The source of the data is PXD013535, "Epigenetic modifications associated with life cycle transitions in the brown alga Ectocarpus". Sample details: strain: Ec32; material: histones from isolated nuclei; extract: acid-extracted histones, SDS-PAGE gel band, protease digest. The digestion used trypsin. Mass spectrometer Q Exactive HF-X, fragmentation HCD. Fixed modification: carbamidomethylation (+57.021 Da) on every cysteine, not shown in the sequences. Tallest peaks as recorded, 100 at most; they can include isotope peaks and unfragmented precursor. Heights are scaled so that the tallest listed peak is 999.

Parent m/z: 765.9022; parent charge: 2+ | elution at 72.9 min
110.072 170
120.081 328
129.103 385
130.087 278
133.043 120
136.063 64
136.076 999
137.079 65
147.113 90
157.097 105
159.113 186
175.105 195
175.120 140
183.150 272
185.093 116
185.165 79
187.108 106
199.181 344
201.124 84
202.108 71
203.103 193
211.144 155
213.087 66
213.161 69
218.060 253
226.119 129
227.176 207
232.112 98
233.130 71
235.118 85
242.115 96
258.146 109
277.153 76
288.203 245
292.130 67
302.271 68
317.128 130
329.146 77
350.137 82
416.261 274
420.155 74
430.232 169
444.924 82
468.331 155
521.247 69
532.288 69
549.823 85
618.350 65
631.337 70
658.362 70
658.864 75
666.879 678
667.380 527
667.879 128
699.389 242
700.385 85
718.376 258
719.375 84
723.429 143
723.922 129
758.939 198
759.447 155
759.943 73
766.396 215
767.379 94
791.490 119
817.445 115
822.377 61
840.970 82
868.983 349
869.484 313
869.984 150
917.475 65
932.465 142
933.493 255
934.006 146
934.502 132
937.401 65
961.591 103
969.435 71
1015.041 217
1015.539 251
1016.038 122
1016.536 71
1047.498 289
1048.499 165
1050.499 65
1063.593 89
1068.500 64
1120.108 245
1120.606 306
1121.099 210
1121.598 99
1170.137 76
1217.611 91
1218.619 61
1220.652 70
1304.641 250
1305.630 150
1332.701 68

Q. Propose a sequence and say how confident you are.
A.
#1 LLSGIDDVSVEDLR (prob. 99%)

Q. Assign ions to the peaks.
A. y1 175.12; a2 199.18; b2 227.18; y2 288.20; y5 631.34; y6 718.38; y6 isotope 719.38; y7 817.45; y8 932.47; y9 1047.50; y9 isotope 1048.50; y11 1217.61; y11 isotope 1218.62; y12 1304.64

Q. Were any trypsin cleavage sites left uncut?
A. No missed cleavages.

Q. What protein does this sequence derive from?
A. Ankyrin repeat protein (Esi_0224_0029, D8LIS0), residues 557 to 570.

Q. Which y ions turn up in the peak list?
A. y1, y2, y5, y6, y7, y8, y9, y11 and y12.